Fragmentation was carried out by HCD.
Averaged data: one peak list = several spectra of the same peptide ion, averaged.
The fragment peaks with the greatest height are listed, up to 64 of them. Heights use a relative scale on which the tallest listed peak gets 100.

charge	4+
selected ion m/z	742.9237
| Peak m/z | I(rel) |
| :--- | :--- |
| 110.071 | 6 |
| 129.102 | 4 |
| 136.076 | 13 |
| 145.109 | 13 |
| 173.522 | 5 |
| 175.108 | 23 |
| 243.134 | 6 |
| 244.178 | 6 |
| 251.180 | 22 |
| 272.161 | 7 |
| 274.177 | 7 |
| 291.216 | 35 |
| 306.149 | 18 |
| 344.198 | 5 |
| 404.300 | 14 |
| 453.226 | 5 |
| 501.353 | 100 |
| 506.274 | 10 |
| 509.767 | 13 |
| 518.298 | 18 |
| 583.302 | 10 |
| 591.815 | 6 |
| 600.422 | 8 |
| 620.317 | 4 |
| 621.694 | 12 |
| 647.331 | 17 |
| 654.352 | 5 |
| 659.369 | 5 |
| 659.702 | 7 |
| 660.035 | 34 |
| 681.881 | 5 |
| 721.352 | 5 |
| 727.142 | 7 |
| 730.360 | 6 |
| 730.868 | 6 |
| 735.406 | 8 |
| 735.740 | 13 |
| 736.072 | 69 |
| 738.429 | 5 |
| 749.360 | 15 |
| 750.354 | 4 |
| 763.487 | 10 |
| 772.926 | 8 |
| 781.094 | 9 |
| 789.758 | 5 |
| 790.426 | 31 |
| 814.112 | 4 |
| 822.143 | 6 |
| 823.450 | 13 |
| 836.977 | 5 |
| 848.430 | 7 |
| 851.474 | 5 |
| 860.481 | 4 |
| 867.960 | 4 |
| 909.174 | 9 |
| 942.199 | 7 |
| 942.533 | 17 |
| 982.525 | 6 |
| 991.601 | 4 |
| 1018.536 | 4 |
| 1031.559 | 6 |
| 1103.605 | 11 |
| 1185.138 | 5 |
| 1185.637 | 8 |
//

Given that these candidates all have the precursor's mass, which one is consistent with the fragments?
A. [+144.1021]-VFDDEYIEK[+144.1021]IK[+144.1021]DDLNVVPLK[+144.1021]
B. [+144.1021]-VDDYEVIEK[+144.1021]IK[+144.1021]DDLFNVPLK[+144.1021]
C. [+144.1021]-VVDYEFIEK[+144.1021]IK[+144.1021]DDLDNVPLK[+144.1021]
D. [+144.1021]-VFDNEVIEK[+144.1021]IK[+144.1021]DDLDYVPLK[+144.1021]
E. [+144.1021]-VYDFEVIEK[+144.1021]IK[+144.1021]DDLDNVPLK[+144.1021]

D, peptide [+144.1021]-VFDNEVIEK[+144.1021]IK[+144.1021]DDLDYVPLK[+144.1021]. Matched b and y ion counts: 12 for A, 10 for B, 11 for C, 22 for D and 10 for E.

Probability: 0.99
Identified fragments: [(291.216, "y1"), (404.300, "y2"), (501.353, "y3"), (251.180, "y3^2"), (600.422, "y4"), (763.487, "y5"), (991.601, "y7"), (909.174, "y19^3"), (244.178, "b1"), (506.274, "b3"), (620.317, "b4"), (749.360, "b5"), (848.430, "b6"), (681.881, "b9^2"), (738.429, "b10^2"), (621.694, "b12^3"), (660.035, "b13^3"), (1103.605, "b15^2"), (736.072, "b15^3"), (1185.138, "b16^2"), (790.426, "b16^3"), (823.450, "b17^3"), (243.134, "internal IE"), (136.076, "immonium Y"), (145.109, "intact tag"), (750.354, "b5+i"), (1185.637, "b16^2+i")]